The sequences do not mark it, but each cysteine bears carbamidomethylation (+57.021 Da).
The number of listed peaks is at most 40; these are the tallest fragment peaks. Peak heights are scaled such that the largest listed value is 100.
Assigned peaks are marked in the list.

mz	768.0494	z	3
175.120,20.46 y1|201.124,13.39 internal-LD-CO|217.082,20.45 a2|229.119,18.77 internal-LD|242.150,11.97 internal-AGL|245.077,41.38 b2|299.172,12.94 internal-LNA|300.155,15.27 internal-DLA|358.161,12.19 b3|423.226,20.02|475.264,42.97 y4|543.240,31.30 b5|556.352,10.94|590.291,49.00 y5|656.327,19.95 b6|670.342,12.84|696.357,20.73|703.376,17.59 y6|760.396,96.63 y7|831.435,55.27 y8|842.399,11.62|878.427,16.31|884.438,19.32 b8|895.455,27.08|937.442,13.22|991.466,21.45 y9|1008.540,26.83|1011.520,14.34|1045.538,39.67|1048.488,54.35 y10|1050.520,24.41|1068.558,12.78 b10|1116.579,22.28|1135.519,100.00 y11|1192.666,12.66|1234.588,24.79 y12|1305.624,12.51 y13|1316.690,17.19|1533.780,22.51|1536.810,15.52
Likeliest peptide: DELNALLDLAVSGCAGLDTAQR
ID confidence: near certain
Precursor mass error: -0.3 ppm
Explained intensity: 69%
Source protein: Ribonuclease PH (rph, A0ABY3Z7U2)
Organism: Streptomyces rimosus
Observed mass: 2301.126 Da
Residues the ladder does not order: D1-E2, N4-A5, L7-D8, T19-Q21

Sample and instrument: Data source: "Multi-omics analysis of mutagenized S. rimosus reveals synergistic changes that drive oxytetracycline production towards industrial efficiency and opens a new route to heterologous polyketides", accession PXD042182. Biological source: Streptomyces rimosus subsp. rimosus. Conditions of this sample: material: cells. Digestion protease: trypsin. Acquisition was done on Q Exactive HF. Fragments with a clear isotope pattern were recalculated as singly charged ions.